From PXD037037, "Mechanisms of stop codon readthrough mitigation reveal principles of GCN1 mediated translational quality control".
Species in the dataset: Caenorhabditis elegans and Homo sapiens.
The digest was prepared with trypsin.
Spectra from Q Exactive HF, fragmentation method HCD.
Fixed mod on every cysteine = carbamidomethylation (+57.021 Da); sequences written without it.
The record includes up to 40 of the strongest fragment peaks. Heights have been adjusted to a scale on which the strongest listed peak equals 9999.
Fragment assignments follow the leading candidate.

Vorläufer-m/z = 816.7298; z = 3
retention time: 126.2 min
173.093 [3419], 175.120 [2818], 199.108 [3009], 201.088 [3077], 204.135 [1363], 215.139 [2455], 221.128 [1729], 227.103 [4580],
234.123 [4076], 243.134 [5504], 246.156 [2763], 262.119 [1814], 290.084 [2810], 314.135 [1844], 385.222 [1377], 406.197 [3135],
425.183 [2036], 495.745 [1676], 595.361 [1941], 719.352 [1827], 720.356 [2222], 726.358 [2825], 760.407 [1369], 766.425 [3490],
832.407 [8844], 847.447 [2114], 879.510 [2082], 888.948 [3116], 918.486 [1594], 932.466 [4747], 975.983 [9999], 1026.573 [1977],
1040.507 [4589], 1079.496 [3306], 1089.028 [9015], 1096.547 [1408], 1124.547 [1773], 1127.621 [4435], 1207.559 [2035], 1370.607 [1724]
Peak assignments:
y1 +R 175.12
y2 +A 246.16
y6 719.35
y8^2+ +RD 495.75
y15^2+ 832.41
y16^2+ +I 888.95
y17^2+ +S 932.47
y18^2+ +S 975.98
y19^2+ +E 1040.51
y20^2+ +P 1089.03
y20^3+ 726.36
y21^2+ +A 1124.55
b2 +EA 201.09
a2 173.09
internal PE-28 199.11
internal LT 215.14
internal PE 227.10
internal PES 314.14
internal LDR 385.22
Peptide: EAAPESSIGSLTSLDRDSWAEAR
Probability: 0.99
Precursor error: +4.5 ppm
Intensity explained: 59%
Backbone bonds with an ion: 11 of 22
Protein match: Calponin-homology (CH) domain-containing protein (cpt-2, G5ECS9)
Protein positions: 275-297
Protein's organism: Caenorhabditis elegans
Observed mass: 2447.168 Da